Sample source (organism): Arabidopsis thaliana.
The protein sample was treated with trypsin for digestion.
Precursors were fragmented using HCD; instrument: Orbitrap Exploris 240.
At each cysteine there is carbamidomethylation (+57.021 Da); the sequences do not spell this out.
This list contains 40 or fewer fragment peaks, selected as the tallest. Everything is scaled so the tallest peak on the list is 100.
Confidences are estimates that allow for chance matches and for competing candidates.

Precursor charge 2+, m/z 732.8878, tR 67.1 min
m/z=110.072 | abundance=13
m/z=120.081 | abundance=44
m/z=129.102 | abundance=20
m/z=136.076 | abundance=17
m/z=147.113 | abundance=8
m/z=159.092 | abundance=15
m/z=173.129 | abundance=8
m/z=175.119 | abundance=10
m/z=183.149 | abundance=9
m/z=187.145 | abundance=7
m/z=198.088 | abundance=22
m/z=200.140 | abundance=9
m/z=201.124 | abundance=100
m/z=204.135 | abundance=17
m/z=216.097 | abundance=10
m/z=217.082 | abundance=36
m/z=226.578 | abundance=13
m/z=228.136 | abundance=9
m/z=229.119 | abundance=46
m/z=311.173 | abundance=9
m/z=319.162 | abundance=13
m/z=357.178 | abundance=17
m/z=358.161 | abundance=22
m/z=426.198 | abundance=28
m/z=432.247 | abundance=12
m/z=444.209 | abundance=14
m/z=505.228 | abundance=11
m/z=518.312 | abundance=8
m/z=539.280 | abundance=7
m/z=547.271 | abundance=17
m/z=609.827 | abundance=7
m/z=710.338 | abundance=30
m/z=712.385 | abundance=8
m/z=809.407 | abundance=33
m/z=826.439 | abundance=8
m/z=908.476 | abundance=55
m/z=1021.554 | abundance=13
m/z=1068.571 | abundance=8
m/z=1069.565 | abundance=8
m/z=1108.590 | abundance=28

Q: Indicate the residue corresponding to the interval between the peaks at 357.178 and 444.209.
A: Gap 87.031: serine (S), residue mass 87.032.

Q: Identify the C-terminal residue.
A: K, that is, lysine.

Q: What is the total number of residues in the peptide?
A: Residues: 13.

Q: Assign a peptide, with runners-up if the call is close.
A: DLQSIVVYDLDGK
Conf.: firm, 99%

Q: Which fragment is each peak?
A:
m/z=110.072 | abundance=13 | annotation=?
m/z=120.081 | abundance=44 | annotation=?
m/z=129.102 | abundance=20 | annotation=y1-H2O
m/z=136.076 | abundance=17 | annotation=imm. Y
m/z=147.113 | abundance=8 | annotation=y1
m/z=159.092 | abundance=15 | annotation=?
m/z=173.129 | abundance=8 | annotation=?
m/z=175.119 | abundance=10 | annotation=?
m/z=183.149 | abundance=9 | annotation=?
m/z=187.145 | abundance=7 | annotation=?
m/z=198.088 | abundance=22 | annotation=QS-H2O internal
m/z=200.140 | abundance=9 | annotation=?
m/z=201.124 | abundance=100 | annotation=a2
m/z=204.135 | abundance=17 | annotation=y2
m/z=216.097 | abundance=10 | annotation=QS internal
m/z=217.082 | abundance=36 | annotation=?
m/z=226.578 | abundance=13 | annotation=?
m/z=228.136 | abundance=9 | annotation=?
m/z=229.119 | abundance=46 | annotation=b2
m/z=311.173 | abundance=9 | annotation=?
m/z=319.162 | abundance=13 | annotation=y3
m/z=357.178 | abundance=17 | annotation=b3
m/z=358.161 | abundance=22 | annotation=?
m/z=426.198 | abundance=28 | annotation=b4-H2O
m/z=432.247 | abundance=12 | annotation=y4
m/z=444.209 | abundance=14 | annotation=b4
m/z=505.228 | abundance=11 | annotation=?
m/z=518.312 | abundance=8 | annotation=?
m/z=539.280 | abundance=7 | annotation=b5-H2O
m/z=547.271 | abundance=17 | annotation=y5
m/z=609.827 | abundance=7 | annotation=y11-H2O++
m/z=710.338 | abundance=30 | annotation=y6
m/z=712.385 | abundance=8 | annotation=?
m/z=809.407 | abundance=33 | annotation=y7
m/z=826.439 | abundance=8 | annotation=?
m/z=908.476 | abundance=55 | annotation=y8
m/z=1021.554 | abundance=13 | annotation=y9
m/z=1068.571 | abundance=8 | annotation=?
m/z=1069.565 | abundance=8 | annotation=?
m/z=1108.590 | abundance=28 | annotation=y10

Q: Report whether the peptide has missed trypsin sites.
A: Count: 0.

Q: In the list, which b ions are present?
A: b2, b3 and b4.

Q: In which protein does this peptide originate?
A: Cytochrome c biogenesis protein CCS1, chloroplastic (CCS1, Q9XIA4), residues 424 to 436; it is shared, with other genes numbering 3.